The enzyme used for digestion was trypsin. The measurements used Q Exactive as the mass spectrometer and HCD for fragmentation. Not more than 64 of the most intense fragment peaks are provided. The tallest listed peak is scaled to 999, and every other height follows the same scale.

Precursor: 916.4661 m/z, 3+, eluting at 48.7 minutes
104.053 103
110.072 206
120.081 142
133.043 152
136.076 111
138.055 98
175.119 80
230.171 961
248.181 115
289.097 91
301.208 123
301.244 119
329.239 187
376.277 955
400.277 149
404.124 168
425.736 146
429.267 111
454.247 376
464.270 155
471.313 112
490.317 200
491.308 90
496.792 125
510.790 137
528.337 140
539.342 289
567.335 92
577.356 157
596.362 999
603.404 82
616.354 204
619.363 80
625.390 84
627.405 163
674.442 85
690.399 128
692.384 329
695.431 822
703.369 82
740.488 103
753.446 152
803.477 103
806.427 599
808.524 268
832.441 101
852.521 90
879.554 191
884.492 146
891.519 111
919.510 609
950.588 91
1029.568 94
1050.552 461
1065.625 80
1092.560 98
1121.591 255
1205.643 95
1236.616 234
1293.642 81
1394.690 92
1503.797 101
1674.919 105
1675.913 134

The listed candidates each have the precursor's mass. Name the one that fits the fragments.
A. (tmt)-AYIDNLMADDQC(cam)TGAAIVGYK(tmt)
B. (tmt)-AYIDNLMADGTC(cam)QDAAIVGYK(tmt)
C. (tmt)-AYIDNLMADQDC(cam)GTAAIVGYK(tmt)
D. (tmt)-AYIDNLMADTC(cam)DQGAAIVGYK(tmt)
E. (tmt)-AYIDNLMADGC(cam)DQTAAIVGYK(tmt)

B, namely (tmt)-AYIDNLMADGTC(cam)QDAAIVGYK(tmt).

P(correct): 0.99
Ion assignments:
- y1 +K(tmt), 376.277
- y2 +Y, 539.342
- y3 +G, 596.362
- y4 +V, 695.431
- y5 +I, 808.524
- y6 +A, 879.554
- y7 +A, 950.588
- y8 +D, 1065.625
- b1 +(tmt)-A, 301.208
- b2 +Y, 464.270
- b3 +I, 577.356
- b4 +D, 692.384
- b5 +N, 806.427
- b6 +L, 919.510
- b7 +M, 1050.552
- b8 +A, 1121.591
- b9 +D, 1236.616
- b10 +G, 1293.642
- b11 +T, 1394.690
- a6, 891.519
- internal C(cam)Q, 289.097
- internal C(cam)QD, 404.124
- imm. M, 104.053
- imm. C(cam), 133.043
- imm. Y, 136.076
- intact tag, 230.171